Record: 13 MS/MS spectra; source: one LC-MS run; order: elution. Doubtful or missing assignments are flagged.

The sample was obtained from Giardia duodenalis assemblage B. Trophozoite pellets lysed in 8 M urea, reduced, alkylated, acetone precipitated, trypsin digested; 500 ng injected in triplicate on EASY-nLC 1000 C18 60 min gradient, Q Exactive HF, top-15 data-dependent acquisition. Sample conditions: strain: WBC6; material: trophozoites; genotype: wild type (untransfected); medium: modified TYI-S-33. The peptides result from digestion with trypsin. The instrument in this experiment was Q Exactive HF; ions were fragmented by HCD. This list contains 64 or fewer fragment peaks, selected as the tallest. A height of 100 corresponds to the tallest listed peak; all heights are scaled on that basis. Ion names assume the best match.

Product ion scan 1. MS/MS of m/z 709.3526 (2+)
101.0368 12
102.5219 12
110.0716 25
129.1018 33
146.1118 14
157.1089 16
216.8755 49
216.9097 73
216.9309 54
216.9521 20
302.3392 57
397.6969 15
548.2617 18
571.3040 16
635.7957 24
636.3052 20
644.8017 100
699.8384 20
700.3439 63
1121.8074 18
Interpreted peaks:
700.3439: parent-H2O++
548.2617: y4
157.1089: y1-H2O
Peptide call: RSPSQVSQVC[Carbamidomethyl]NR
Estimated probability: 60%
Also possible: nothing close

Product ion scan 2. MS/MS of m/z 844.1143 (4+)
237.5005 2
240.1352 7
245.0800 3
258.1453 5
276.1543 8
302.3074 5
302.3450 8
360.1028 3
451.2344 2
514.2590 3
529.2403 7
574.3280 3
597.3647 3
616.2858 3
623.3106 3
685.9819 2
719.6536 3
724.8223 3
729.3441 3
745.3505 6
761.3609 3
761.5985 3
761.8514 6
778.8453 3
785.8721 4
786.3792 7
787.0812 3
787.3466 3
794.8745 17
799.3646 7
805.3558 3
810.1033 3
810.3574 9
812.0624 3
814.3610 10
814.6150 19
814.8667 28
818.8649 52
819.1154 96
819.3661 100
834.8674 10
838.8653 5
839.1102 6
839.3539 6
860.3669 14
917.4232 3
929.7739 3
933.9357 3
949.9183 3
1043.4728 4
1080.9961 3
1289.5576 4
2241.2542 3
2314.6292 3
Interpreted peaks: -
Peptide call: not identified

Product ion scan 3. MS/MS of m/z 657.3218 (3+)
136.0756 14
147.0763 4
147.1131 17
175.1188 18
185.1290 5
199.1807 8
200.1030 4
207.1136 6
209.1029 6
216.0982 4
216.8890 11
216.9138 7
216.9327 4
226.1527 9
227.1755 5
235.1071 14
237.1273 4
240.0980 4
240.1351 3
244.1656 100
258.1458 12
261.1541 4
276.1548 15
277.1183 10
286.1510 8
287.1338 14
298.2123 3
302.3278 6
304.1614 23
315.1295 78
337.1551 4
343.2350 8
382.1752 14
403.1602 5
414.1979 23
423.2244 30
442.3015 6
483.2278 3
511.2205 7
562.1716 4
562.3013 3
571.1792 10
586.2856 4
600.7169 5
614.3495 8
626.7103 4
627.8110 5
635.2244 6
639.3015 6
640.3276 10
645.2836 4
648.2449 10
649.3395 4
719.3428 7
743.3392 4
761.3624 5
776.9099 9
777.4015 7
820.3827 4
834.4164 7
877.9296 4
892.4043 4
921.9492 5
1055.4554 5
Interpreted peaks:
175.1188: y1
776.9099: y14++
834.4164: y15++
877.9296: y16++
216.0982: b3
562.3013: y9++
Peptide call: GASSDSGSVVHTQDKEPLR
Estimated probability: 55%
Also possible: nothing close

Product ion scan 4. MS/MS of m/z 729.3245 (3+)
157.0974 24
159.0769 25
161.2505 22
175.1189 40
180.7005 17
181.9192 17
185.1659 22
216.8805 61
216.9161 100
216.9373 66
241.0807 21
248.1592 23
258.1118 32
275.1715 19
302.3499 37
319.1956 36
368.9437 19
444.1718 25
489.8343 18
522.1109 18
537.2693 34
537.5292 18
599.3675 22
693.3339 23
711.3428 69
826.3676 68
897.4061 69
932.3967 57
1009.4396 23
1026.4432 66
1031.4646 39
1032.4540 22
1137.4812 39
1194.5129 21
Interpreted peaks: -
Peptide call: no peptide assigned

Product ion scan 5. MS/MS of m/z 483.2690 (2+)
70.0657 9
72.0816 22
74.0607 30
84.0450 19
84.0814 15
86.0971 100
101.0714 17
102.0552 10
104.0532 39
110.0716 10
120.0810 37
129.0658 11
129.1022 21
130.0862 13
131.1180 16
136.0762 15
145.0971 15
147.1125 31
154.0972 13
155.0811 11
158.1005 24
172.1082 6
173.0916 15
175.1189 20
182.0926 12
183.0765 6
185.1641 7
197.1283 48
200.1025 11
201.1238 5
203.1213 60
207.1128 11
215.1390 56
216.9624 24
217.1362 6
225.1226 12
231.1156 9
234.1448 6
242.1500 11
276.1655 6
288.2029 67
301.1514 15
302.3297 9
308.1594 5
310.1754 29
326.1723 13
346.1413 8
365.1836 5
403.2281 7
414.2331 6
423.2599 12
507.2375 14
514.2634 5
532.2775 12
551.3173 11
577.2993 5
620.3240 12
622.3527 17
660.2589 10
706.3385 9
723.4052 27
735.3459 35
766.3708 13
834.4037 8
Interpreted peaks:
86.0971: imm(L/I)
215.1390: a2
147.1125: y1
74.0607: imm(T)
310.1754: y2
723.4052: y6
129.1022: y1-H2O
84.0450: imm(E-H2O)
101.0714: imm(Q)
622.3527: y5
84.0814: imm(K-NH3)
136.0762: imm(Y)
301.1514: int(TAQ)
326.1723: b3-H2O
130.0862: y1-NH3
225.1226: b2-H2O
423.2599: y3
551.3173: y4
102.0552: a1
276.1655: y4++
414.2331: int(ITAQ)
Peptide call: EITAQIYK
Estimated probability: 95%
Also possible: nothing close
Molecular formula: C44H72N10O14; Theoretical neutral mass: 964.5229 Da

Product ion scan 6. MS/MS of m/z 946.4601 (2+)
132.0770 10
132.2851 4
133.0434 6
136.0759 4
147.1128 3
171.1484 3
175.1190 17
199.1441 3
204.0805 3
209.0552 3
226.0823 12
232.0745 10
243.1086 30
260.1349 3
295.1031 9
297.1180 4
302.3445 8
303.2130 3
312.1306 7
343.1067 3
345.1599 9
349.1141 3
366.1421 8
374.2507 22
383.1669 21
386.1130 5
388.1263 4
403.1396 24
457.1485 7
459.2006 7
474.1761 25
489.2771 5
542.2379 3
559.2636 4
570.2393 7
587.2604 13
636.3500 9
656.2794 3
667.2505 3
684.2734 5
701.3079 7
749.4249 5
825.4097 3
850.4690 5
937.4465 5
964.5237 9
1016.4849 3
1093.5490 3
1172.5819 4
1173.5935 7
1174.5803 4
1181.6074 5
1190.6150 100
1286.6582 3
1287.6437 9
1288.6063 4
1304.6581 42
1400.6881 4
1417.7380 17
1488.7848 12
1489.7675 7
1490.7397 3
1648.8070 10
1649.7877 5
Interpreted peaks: -
Peptide call: unassigned
A peptide near this m/z would explain some peaks: NQC[Carbamidomethyl]ALNPENTIFDAKR, 2+, precursor 945.96. Ions: y1 175.1190, b2 243.1086, y2 303.2130, y3 374.2507, b3 403.1396, b4 474.1761, y4 489.2771, b5 587.2604, y5 636.3500, b6 701.3079, y8 964.5237, y10 1190.6150, y11 1304.6581, y12 1417.7380, y13 1488.7848, y14 1648.8070

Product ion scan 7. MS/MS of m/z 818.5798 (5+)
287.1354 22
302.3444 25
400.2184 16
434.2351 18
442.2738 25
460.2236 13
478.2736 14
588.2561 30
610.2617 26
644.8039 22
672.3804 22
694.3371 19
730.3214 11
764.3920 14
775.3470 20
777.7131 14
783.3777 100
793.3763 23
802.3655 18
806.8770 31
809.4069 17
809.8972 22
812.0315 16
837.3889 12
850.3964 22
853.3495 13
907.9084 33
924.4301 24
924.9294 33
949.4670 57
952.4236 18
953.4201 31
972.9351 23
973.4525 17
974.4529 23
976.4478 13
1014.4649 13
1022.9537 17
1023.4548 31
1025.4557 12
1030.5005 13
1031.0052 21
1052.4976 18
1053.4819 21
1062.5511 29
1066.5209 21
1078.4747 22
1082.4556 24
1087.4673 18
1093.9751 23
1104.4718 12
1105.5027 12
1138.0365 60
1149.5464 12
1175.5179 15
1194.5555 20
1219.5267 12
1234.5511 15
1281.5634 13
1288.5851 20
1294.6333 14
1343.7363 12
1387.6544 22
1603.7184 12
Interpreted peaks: -
Peptide call: not identified

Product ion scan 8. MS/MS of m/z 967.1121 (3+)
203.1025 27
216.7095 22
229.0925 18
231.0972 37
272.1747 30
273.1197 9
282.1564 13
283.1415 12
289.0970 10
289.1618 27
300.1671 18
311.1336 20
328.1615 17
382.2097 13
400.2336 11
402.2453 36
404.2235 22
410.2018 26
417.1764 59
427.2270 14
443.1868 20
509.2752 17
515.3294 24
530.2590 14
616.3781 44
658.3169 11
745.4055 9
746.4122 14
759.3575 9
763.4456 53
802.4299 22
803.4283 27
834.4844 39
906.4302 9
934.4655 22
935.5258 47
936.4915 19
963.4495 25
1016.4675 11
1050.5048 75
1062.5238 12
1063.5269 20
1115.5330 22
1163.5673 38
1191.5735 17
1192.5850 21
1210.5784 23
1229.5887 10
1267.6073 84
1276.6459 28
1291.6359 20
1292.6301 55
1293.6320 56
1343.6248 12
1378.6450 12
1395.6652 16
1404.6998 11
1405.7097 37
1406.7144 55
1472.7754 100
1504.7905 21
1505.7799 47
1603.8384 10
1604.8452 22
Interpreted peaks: -
Peptide call: unassigned

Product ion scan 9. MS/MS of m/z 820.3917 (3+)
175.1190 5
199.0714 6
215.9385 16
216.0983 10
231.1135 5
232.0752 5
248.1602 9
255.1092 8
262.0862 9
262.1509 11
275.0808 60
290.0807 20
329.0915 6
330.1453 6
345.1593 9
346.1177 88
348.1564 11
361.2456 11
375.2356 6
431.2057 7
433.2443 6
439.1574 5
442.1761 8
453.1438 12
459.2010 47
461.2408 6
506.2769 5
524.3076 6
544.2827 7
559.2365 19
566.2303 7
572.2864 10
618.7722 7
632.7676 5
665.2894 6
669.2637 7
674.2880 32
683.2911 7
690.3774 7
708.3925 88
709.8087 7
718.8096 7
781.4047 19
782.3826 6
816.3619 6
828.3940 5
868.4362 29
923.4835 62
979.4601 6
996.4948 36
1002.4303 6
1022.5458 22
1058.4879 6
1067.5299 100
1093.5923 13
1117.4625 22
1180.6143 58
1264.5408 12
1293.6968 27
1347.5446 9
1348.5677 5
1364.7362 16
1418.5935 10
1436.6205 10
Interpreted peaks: -
Peptide call: no reliable match
A peptide near this m/z would explain some peaks: C[Carbamidomethyl]EYLIHDADFTAVSQPSYLTK, 3+, precursor 820.06. Ions: y2 248.1602, b2 290.0807, y3 361.2456, b3 453.1438, y4 524.3076, b4 566.2303, y6 708.3925, y8 923.4835, b8 1002.4303, y9 1022.5458, y10 1093.5923, b9 1117.4625, b12 1436.6205

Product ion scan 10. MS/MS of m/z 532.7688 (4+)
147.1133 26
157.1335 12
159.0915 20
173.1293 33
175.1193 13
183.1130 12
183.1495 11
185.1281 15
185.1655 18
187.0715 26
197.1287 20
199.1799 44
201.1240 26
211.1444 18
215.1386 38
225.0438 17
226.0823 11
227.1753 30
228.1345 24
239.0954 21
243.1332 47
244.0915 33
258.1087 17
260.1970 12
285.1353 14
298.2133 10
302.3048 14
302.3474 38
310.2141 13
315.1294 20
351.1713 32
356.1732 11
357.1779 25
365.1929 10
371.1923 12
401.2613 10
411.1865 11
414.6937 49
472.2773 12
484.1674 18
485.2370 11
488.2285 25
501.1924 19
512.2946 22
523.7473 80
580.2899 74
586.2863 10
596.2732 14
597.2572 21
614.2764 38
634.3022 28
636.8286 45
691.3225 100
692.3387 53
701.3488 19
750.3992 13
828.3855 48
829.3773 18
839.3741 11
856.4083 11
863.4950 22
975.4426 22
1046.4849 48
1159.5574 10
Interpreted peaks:
523.7473: b9++
580.2899: b10++
1046.4849: b9
147.1133: y1
488.2285: b8++
975.4426: b8
159.0915: imm(W)
472.2773: y4
260.1970: y2
1159.5574: b10
Peptide call: GM[Oxidation]HRIYSNALVDPWPDLK
Estimated probability: 60%
Also possible: nothing close

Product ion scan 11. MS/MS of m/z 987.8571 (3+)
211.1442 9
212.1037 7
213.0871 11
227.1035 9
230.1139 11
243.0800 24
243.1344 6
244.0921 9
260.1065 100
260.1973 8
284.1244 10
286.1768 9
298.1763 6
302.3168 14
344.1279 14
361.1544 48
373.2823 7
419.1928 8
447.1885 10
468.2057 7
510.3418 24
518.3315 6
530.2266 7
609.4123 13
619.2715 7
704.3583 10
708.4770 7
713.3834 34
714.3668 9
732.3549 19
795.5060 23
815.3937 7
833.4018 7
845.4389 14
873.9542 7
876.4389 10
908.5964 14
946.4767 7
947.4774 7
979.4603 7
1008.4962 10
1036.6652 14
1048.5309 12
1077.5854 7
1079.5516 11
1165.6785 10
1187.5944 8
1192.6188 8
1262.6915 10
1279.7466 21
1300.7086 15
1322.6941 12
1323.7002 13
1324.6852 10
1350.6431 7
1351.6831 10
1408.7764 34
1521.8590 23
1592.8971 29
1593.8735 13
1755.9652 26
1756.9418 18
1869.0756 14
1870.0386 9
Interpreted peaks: -
Peptide call: unidentified

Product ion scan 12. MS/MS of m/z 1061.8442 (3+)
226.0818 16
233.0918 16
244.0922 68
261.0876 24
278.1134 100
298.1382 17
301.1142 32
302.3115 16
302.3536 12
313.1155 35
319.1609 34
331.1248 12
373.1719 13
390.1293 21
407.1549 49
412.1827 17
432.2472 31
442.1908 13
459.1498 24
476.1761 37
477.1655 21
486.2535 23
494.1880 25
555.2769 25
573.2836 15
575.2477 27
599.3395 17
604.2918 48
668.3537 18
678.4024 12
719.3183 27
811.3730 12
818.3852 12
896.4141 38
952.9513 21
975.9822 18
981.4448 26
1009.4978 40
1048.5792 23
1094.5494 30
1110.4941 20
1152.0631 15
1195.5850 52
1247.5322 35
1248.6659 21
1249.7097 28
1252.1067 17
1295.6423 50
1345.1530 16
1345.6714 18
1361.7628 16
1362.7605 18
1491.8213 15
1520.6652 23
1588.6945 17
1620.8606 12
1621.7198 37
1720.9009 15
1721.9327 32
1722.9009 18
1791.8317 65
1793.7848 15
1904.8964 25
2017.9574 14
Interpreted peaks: -
Peptide call: no confident match

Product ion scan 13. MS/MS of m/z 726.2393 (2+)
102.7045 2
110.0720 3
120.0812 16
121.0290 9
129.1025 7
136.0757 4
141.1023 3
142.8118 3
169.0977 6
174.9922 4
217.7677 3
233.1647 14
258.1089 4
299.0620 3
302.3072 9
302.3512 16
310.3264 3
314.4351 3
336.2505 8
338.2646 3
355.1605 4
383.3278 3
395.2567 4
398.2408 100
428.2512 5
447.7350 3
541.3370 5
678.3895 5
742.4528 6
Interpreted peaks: -
Peptide call: unknown